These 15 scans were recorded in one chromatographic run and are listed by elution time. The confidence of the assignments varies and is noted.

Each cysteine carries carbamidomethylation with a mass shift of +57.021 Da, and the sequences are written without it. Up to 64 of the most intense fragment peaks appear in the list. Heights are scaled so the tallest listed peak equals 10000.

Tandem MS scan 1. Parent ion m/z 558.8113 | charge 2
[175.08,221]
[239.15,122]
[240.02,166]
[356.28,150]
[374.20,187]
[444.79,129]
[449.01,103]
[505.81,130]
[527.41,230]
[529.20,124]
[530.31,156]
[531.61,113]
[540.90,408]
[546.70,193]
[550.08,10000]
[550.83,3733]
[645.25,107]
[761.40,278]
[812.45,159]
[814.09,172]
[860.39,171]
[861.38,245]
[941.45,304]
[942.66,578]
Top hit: QKVEEEAKR (confidence 0.85)
Precursor error: +13.0 ppm
Intensity explained: 62%
Bond coverage: 3 of 8
Order taken from the database: Q1-V3, A7-K8
Peak assignments: y1 175.08; y3 374.20; parent-18^2+ 550.08; y6 761.40; b8 942.66

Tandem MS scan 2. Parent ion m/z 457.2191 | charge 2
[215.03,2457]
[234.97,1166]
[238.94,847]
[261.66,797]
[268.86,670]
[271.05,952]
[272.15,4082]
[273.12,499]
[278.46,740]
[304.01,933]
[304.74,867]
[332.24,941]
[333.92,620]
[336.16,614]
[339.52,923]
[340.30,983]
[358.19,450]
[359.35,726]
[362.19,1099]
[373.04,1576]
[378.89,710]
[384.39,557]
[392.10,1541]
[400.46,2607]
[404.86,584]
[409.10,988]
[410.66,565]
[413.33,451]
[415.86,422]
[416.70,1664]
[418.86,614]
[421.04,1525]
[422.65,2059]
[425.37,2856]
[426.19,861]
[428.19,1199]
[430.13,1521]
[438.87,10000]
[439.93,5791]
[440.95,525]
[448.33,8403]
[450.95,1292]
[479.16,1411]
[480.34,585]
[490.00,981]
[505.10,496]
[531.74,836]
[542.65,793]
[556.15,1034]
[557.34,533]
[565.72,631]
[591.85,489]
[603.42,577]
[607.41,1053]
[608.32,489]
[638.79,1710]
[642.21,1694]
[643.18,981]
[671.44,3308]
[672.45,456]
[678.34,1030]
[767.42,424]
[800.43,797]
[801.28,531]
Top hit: IEDM[+15.9949]HPR (confidence 0.65)
Peak assignments: a2 215.03; y2 272.15; y5^2+ 336.16; b3 358.19; y3 409.10; parent-18^2+ 448.33; b4 505.10; y4 556.15; b5 642.21; y5 671.44; y5 M+1 672.45; y6 800.43; y6 M+1 801.28

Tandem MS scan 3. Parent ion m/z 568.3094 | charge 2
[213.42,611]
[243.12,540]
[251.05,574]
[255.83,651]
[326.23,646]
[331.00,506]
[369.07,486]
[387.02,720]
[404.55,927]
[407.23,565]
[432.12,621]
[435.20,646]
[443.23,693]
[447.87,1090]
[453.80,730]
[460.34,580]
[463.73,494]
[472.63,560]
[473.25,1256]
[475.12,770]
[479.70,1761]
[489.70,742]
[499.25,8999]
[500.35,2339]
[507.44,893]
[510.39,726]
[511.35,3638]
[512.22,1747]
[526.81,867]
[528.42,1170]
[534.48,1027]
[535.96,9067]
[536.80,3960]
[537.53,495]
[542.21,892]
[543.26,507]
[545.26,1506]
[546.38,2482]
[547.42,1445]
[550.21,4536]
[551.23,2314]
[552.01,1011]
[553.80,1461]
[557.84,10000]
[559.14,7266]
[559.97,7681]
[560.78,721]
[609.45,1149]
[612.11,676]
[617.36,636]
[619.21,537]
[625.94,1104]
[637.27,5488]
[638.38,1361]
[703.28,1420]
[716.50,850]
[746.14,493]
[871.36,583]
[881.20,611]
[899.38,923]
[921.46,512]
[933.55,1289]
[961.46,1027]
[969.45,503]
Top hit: LHSPSDPARR (confidence 0.45)
Peak assignments: b2 251.05; a4 407.23; b4 435.20; y8^2+ 443.23; y4 499.25; y4 M+1 500.35; parent-18^2+ 559.14; b6-18 619.21; b6 637.27; b6 M+1 638.38; b9 961.46

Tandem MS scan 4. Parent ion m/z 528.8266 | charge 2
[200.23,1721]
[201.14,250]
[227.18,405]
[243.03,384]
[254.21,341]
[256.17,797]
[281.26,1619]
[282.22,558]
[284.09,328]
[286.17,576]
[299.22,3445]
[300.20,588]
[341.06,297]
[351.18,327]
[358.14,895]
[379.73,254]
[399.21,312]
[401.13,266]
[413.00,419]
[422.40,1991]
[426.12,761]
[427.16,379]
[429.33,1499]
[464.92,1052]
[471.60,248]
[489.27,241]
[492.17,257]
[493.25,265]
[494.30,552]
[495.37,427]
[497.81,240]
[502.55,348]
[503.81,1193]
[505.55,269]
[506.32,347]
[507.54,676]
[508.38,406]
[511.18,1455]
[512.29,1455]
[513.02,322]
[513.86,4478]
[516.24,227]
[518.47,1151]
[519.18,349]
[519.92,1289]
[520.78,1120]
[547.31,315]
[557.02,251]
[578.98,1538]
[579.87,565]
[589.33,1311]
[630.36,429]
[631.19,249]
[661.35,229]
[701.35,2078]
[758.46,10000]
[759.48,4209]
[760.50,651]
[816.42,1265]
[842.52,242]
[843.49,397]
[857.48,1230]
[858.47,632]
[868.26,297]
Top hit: AKVPGFRPGK (confidence 0.95)
Precursor error: +13.9 ppm
Intensity explained: 41%
Bond coverage: 3 of 9
Order taken from the database: A1-K2, G5-K10
Peak assignments: b2 200.23; b3-18 281.26; b3 299.22; y8^2+ 429.33; parent-18^2+ 519.92; y6 661.35; y7 758.46; y7 M+1 759.48; y8 857.48; y8 M+1 858.47

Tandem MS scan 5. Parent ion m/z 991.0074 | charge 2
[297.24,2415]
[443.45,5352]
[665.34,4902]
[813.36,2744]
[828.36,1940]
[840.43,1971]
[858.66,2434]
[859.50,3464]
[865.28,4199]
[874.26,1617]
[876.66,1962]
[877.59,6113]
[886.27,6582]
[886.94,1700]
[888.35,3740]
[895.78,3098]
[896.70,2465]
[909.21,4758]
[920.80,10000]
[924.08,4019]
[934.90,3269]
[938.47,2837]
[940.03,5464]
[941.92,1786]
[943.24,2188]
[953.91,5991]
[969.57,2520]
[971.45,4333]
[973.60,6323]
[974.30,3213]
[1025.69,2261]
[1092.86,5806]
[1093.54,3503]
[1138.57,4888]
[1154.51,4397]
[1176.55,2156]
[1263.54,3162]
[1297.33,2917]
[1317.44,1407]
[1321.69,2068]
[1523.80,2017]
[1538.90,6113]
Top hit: not identified

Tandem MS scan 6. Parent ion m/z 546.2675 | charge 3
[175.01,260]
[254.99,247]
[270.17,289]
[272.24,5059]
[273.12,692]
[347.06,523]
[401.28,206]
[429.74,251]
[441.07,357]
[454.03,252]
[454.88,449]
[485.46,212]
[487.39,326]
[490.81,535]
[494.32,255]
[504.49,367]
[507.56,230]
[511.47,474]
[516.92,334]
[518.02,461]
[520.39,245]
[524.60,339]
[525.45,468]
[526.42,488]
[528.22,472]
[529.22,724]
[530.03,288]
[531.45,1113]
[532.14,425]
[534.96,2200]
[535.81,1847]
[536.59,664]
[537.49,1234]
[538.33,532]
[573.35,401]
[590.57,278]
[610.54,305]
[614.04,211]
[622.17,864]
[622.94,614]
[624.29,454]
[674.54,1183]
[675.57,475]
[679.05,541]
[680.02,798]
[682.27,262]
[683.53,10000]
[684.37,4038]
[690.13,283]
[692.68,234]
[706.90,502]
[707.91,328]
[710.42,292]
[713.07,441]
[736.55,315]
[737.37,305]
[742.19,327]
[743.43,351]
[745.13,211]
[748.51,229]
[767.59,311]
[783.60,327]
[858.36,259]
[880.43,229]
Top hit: CGATYEPTELKDPR (confidence 0.80)
Peak assignments: y2 272.24; b12-18^2+ or y11^2+ 674.54; b6 682.27; b12^2+ 683.53; b8 880.43

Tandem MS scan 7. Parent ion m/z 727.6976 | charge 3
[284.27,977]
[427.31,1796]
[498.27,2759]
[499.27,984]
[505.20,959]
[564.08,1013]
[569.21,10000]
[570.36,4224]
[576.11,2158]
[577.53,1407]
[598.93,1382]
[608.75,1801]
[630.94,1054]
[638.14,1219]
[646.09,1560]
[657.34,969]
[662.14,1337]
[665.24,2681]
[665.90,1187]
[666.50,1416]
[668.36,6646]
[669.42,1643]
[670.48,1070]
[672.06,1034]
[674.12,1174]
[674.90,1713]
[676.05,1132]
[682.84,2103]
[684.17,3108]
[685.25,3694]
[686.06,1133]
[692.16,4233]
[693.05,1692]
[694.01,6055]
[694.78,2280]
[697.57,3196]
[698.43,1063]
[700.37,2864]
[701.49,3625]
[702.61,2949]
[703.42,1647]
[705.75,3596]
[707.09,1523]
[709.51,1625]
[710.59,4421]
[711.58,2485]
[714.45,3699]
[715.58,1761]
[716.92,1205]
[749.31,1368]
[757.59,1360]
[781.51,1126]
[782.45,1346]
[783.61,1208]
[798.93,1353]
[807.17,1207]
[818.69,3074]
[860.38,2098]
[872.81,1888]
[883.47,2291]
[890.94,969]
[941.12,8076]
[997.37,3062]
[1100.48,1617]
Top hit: STIDEPARGGDTEALVAAHDR (confidence 0.90)
Precursor error: +11.5 ppm
Intensity explained: 32%
Bond coverage: 8 of 20
Order taken from the database: S1-T2, I3-E5, P6-A7, R8-A14, H19-R21
Peak assignments: b3-18 284.27; y3 427.31; y4 498.27; y4 M+1 499.27; y5 569.21; y5 M+1 570.36; b13^2+ or y19^3+ 665.24; y6 668.36; y6 M+1 669.42; b7 714.45; b7 M+1 715.58; b15^2+ 757.59; y7 781.51; b16^2+ 807.17; y16^2+ 818.69; y19^2+ 997.37

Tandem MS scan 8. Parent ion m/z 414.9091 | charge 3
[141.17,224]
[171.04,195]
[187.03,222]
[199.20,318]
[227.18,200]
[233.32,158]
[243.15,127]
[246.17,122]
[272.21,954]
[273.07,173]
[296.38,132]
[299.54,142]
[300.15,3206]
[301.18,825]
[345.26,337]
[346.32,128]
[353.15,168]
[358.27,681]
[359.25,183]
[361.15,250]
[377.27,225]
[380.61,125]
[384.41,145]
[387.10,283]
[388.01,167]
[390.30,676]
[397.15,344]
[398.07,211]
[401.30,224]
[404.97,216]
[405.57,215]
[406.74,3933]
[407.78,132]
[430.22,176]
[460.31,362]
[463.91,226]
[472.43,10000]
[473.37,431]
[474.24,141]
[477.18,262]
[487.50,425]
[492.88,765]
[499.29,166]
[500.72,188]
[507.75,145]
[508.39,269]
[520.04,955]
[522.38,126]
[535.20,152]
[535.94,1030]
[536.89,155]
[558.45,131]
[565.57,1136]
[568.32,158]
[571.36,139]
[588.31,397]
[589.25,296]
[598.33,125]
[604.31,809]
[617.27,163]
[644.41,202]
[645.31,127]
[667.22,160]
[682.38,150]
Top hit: LWLGGKQDGIR (confidence 0.90)
Precursor error: +14.0 ppm
Intensity explained: 57%
Bond coverage: 5 of 10
Order taken from the database: L3-K6, G9-R11
Peak assignments: a2 272.21; b2 300.15; y3 345.26; y8-18^2+ 406.74; y4 460.31; y9^2+ 472.43; y10^2+ 565.57; y5 588.31

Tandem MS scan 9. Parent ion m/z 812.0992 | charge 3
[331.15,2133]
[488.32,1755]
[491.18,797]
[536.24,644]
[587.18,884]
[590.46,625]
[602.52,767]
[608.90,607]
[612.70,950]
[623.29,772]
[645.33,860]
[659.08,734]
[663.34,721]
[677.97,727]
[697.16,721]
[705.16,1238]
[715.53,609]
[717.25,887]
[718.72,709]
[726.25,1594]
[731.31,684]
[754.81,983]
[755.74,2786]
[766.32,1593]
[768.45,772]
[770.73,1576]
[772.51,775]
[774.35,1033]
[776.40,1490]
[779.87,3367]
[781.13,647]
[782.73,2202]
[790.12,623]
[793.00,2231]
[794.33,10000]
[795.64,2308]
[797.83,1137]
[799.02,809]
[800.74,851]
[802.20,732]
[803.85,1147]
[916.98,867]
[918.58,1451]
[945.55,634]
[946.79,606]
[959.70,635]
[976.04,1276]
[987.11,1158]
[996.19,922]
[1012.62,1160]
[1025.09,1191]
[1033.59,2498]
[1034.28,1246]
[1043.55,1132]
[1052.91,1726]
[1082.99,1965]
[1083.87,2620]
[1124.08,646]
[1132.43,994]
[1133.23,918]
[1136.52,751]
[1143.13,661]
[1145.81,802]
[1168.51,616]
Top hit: unassigned

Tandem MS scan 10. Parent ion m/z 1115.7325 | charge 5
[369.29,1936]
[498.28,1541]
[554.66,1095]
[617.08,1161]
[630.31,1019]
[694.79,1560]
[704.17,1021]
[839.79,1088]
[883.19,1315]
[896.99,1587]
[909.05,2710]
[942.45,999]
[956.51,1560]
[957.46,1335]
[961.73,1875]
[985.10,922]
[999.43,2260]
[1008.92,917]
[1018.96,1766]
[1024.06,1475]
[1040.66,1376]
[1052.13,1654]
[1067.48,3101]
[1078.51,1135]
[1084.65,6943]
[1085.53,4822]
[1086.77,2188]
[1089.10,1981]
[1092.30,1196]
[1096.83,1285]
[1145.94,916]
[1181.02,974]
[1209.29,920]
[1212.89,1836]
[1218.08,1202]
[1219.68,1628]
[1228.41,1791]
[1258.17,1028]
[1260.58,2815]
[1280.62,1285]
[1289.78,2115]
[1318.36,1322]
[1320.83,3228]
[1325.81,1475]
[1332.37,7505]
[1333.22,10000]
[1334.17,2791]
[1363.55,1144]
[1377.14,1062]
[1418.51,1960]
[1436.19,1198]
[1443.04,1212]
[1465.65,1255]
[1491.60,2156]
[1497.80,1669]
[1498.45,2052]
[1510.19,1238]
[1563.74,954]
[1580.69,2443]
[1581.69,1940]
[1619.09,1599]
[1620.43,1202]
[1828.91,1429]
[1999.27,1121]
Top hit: not identified

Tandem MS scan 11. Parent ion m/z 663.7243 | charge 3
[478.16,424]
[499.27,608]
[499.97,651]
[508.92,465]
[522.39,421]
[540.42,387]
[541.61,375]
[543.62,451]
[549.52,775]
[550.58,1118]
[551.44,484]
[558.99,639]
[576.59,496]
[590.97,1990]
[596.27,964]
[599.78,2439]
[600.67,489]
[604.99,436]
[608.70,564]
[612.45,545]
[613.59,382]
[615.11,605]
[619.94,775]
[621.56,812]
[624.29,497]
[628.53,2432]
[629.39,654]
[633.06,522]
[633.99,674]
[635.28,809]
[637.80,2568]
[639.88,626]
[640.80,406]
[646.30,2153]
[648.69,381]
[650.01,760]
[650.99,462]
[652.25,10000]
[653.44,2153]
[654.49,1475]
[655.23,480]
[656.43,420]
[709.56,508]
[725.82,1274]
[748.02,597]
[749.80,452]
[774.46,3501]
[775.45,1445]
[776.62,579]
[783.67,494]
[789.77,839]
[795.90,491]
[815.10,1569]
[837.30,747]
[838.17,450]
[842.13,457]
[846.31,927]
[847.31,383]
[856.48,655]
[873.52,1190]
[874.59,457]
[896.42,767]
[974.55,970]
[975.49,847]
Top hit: QAVIKAGLPHTVPAMTLNK (confidence 0.55)
Peak assignments: b5 540.42; y12-18^2+ 652.25; y14^2+ 725.82; y7 774.46; y7 M+1 775.45; y15^2+ 789.77; y16^2+ 846.31; y8 873.52; y8 M+1 874.59; y9 974.55

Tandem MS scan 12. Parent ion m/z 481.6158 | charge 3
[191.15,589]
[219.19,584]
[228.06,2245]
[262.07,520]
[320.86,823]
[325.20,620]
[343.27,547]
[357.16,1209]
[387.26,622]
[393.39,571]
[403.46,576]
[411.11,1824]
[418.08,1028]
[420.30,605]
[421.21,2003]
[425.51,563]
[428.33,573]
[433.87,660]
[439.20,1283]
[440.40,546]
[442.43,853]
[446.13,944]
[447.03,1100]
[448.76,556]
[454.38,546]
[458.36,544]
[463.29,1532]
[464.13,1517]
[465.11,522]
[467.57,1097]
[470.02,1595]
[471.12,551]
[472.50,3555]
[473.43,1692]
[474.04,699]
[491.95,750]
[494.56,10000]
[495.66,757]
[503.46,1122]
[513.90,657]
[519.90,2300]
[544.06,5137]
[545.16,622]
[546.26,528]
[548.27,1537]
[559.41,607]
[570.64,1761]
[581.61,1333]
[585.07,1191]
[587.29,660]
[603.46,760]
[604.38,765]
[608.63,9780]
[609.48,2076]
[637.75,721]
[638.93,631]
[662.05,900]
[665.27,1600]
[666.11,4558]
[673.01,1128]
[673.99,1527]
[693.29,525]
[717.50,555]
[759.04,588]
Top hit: INEVFAEIPRVR (confidence 0.95)
Precursor error: +14.8 ppm
Intensity explained: 38%
Bond coverage: 6 of 11
Order taken from the database: A6-E7, I8-R12
Peak assignments: b2 228.06; y5^2+ 320.86; b3 357.16; y7^2+ 421.21; b4-17 439.20; y8^2+ 494.56; y9^2+ 544.06; y10^2+ 608.63; y11^2+ 665.27

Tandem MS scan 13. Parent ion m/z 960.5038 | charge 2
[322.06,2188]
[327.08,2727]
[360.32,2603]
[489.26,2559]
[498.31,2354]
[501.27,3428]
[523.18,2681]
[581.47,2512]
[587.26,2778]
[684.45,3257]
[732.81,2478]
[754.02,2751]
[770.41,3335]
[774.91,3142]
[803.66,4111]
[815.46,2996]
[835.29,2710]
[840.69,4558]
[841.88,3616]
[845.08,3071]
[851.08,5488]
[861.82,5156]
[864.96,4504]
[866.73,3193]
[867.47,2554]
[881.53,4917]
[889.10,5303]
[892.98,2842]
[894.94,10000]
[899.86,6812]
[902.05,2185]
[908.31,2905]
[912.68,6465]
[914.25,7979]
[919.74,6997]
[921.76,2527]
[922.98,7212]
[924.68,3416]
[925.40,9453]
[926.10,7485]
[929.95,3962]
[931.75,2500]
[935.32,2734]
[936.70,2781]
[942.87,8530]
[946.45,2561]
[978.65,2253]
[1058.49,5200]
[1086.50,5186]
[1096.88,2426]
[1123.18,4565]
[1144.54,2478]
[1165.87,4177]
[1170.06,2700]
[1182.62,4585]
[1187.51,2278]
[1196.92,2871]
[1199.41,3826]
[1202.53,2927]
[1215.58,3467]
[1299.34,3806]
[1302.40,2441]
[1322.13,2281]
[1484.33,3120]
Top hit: no confident match

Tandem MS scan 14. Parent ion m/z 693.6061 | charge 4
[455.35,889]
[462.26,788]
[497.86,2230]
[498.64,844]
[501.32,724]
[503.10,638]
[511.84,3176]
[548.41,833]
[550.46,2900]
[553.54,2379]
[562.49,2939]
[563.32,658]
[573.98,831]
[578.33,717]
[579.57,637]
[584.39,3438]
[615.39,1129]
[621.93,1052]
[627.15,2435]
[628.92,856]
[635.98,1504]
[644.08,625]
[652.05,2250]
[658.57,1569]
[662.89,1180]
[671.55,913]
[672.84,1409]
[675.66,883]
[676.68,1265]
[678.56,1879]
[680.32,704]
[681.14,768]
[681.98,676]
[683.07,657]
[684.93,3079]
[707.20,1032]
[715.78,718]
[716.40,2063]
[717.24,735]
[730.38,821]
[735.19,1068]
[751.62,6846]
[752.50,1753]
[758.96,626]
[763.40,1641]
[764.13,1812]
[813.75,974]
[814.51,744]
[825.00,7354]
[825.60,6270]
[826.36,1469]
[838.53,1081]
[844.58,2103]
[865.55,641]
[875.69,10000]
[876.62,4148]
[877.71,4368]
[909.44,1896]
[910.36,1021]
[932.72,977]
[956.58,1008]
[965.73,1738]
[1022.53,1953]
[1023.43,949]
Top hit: AAVGDHDENITFAQCEAIIGKELAAK (confidence 0.90)
Precursor error: +12.9 ppm
Intensity explained: 41%
Bond coverage: 7 of 25
Order taken from the database: A1-N9, C15-I19, G20-K26
Peak assignments: b9^2+ 455.35; b10^2+ 511.84; b11^2+ 562.49; y16^3+ 584.39; b12^2+ 635.98; y12^2+ 652.05; b13^2+ 671.55; y7 716.40; y7 M+1 717.24; y14^2+ 751.62; y15^2+ 825.00; y16^2+ 875.69; b9 909.44; b9 M+1 910.36; b10 1022.53; b10 M+1 1023.43

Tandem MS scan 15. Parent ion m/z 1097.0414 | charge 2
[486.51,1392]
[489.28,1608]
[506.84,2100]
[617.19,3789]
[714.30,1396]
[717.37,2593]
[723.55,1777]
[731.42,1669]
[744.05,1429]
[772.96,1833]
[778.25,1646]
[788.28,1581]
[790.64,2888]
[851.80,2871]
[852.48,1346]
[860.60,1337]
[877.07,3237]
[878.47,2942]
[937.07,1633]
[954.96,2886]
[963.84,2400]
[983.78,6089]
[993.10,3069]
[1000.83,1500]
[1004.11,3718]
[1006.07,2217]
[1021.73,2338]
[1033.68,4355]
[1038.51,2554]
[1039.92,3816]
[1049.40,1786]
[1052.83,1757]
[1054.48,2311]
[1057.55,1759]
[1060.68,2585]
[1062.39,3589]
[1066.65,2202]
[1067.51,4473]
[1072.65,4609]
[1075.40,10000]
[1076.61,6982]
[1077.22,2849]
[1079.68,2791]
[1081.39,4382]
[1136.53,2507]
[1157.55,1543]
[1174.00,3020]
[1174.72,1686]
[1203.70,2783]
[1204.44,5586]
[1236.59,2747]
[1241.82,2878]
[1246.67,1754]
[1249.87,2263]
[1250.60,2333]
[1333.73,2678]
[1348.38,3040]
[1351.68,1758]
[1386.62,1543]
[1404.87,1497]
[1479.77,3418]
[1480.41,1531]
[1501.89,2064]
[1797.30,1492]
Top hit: IVDDAAEFEGAPYVVAGNAER (confidence 0.25)
Peak assignments: y4 489.28; y6 617.19; b7 714.30; y10-18 1057.55; y10 1075.40; y12 1203.70; y14 1479.77

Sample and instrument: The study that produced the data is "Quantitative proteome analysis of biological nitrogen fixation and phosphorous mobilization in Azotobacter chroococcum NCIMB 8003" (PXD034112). Cells washed in phosphate buffer, sonicated, proteins precipitated with 2D Clean-Up kit, resuspended in urea buffer; label-free LC-MS/MS on Orbitrap Fusion. Sample conditions: organism: Azotobacter chroococcum; strain: NCIMB 8003; material: cells. The peptides result from digestion with trypsin. Spectra were recorded on Orbitrap Fusion using CID fragmentation. MS2 resolution: low (0.5 m/z tolerance).